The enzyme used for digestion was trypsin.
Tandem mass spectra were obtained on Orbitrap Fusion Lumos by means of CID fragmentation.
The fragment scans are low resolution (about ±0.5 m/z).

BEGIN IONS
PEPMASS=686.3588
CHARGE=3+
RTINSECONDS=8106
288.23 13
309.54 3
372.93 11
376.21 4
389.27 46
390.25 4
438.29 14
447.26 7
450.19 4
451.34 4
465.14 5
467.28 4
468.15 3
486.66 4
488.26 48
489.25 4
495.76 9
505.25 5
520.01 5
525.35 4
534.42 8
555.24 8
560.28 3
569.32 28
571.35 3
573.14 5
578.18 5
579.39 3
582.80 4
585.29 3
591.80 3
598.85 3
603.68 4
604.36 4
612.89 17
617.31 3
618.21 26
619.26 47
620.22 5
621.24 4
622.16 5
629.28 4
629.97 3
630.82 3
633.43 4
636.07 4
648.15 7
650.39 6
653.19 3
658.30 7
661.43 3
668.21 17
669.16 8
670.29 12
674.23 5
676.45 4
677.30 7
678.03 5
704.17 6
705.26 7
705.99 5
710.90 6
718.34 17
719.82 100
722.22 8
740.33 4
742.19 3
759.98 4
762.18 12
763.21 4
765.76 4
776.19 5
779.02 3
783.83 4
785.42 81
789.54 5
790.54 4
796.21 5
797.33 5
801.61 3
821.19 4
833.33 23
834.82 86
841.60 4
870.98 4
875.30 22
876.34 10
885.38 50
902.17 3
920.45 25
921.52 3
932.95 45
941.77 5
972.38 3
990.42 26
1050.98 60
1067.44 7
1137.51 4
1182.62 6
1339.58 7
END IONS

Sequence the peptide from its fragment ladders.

The 3+ precursor at m/z 686.3588 corresponds to a neutral mass of 2056.055 Da.

Start at 19.018 (water plus a proton) and follow the y series from the C-terminus:
y2 288.23: +269.21 = a gap consistent with L/I + R
y3 389.27: +101.04 = T
y4 488.26: +98.99 = V
y5 619.26: +131.00 = M
y6 718.34: +99.08 = V
y7 833.33: +114.99 = D
y8 920.45: +87.12 = S
y9 1067.44: +146.99 = F
The whole peptide (MH+) lies 989.62 above the last y ion, matching residues left unassigned

For the b series, read from the N-terminus and start from a proton (1.007):
b? 505.25: +504.24 = a gap consistent with C(+57.02) + D, or F + Q, or M(+15.99) + Q, after taking off the terminal +229.16
b? 618.21: +112.96 = L/I
b? 705.26: +87.05 = S
b? 762.18: +56.92 = G
b? 875.30: +113.12 = L/I
b? 990.42: +115.12 = D
b? 1137.51: +147.09 = F
b? 1339.58: +202.07 = a gap consistent with A + M, or D + S, or T + T

Combined: {504.24}LSGLDFSDVMVT{269.21}. These steps give only the mass of each gap. Read L as L or I.

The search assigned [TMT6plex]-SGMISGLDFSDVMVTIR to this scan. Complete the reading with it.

The gap of 504.24 is [TMT6plex]-SGM, calculated 504.257.
The gap of 269.21 is IR, calculated 269.185.
The whole peptide comes to 2056.054 Da, against 2056.055 measured.

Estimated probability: 0.99
Peak assignments:
* 719.82 = b12 2+
* 834.82 = b14 2+
* 785.42 = b13 2+
* 885.38 = b15 2+
* 488.26 = y4
* 619.26 = y5
* 389.27 = y3
* 932.95 = b16-H2O 2+
* 569.32 = b9 2+
* 618.21 = b4
* 990.42 = b8
* 920.45 = y8
* 833.33 = y7
* 875.30 = b7
* 668.21 = y12-NH3 2+ or y12-H2O 2+
* 718.34 = y6
* 612.89 = b10 2+
* 438.29 = b7 2+
* 288.23 = y2
* 762.18 = b6
* 670.29 = b11 2+
* 876.34 = b7 isotope
* 495.76 = b8 2+
* 705.26 = b5
* 1067.44 = y9
* 1339.58 = b11
* 505.25 = b3
* 620.22 = y5 isotope
* 870.98 = y16 2+
* 1137.51 = b9
* 763.21 = b6 isotope
* 489.25 = y4 isotope
* 390.25 = y3 isotope
* 591.80 = y10 2+
* 921.52 = y8 isotope
* 972.38 = b8-H2O